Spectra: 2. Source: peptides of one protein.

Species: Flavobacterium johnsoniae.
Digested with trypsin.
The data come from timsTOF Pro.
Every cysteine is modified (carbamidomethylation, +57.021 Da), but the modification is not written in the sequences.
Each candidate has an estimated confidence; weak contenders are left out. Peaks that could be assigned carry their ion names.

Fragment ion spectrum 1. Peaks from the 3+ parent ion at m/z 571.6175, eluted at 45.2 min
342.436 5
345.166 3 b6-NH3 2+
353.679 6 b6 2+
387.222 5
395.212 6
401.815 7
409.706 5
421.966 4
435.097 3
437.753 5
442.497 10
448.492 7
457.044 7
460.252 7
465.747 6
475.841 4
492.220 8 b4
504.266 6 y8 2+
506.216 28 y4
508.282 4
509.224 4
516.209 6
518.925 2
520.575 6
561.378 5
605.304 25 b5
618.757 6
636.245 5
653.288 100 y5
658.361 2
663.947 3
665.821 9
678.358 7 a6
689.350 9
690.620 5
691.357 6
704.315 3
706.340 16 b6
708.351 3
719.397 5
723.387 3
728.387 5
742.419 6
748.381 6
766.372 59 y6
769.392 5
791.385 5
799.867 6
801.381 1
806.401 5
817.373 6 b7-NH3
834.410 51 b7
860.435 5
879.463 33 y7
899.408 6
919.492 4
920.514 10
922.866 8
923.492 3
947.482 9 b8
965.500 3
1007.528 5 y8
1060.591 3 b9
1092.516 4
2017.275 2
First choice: DRYGITQLIFDESR
Est. probability: 90%
Competing matches: none found

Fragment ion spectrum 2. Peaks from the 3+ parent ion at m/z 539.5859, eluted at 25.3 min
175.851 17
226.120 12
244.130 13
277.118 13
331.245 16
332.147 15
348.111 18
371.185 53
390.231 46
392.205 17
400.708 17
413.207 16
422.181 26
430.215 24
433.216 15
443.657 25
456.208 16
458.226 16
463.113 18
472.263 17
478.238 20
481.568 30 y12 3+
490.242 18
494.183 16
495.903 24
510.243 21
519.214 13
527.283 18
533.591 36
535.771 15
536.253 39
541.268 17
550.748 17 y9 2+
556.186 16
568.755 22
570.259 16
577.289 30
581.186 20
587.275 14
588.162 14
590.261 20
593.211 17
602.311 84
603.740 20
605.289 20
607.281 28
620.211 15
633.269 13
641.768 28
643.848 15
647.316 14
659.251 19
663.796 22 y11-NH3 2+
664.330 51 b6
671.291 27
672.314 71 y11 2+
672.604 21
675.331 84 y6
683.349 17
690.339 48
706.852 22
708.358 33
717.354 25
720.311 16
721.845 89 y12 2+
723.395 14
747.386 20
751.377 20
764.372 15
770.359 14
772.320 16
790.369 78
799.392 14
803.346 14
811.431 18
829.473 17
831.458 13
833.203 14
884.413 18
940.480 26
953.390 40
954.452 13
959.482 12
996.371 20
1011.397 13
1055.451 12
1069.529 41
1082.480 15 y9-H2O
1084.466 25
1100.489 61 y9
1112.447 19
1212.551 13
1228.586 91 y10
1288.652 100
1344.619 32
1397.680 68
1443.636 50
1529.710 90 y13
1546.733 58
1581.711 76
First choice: SSVDKFYDNDDLAK
Est. probability: 99%
Competing matches: none found

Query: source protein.
Aspartate--tRNA ligase (aspS, A5FKJ2).

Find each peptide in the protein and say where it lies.
DRYGITQLIFDESR (41-54), SSVDKFYDNDDLAK (362-375).

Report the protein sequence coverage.
A total of 28 of 583 residues (5%).